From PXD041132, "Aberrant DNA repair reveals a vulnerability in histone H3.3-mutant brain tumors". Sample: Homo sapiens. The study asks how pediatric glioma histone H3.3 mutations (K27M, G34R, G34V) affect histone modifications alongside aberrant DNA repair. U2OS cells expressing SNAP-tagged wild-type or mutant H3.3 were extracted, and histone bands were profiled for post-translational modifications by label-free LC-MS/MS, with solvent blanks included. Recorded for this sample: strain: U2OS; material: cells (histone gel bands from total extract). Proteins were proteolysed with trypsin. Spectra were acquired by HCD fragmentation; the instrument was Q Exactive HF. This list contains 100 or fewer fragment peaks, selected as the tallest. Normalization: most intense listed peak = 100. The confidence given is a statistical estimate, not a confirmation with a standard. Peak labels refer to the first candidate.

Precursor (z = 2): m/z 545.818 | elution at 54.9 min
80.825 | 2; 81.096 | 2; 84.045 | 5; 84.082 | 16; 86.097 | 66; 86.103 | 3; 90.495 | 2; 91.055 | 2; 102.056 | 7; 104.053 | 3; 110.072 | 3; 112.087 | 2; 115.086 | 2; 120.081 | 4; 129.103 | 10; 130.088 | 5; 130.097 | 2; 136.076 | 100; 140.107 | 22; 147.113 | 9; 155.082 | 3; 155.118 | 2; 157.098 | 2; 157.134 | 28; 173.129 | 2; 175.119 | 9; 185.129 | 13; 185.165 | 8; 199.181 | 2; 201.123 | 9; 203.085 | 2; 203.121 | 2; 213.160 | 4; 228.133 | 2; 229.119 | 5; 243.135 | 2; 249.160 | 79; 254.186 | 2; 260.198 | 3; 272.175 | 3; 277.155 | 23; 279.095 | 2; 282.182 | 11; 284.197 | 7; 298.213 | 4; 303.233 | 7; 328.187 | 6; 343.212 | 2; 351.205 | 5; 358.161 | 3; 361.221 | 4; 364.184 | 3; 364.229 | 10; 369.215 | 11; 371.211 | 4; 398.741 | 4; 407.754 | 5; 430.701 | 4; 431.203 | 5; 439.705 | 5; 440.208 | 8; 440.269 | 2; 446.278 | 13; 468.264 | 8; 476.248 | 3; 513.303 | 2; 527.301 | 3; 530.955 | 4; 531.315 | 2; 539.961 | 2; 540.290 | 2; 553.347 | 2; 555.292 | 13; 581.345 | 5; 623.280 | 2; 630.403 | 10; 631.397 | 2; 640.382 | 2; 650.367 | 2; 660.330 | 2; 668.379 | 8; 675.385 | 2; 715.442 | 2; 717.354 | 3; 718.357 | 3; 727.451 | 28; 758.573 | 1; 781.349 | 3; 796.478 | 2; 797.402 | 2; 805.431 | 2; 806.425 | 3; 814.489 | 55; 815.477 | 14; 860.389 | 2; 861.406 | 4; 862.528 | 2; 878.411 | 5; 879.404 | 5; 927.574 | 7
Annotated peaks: 147.113 is y1 +K | 260.198 is y2 +I | 446.278 is y3 +W | 630.403 is y4 +K[Propionyl] | 727.451 is y5 +P | 364.229 is y5++ | 814.489 is y6 +S | 927.574 is y7 +L | 277.155 is b2 +YL | 364.184 is b3 +S | 129.103 is y1-H2O | 130.088 is y1-NH3 | 796.478 is y6-H2O | 398.741 is y6-H2O++ | 249.160 is a2 | 173.129 is int. LS-CO | 201.123 is int. LS | 254.186 is int. PK[Propionyl]-CO | 282.182 is int. PK[Propionyl] | 343.212 is int. K[Propionyl]W-CO | 351.205 is int. SPK[Propionyl]-H2O | 369.215 is int. SPK[Propionyl] | 371.211 is int. K[Propionyl]W | 468.264 is int. PK[Propionyl]W | 555.292 is int. SPK[Propionyl]W | 581.345 is int. PK[Propionyl]WI | 84.082 is immonium K-NH3 | 86.097 is immonium L/I | 136.076 is immonium Y
Proposed peptide: YLSPK[Propionyl]WIK
Certainty: highly likely, 90%
Chemical formula: C55H83N11O12; Backbone bonds with an ion: 7 of 7; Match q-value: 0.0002; From protein: Eukaryotic initiation factor 4A-II (EIF4A2, Q14240); Precursor neutral mass: 1089.621 Da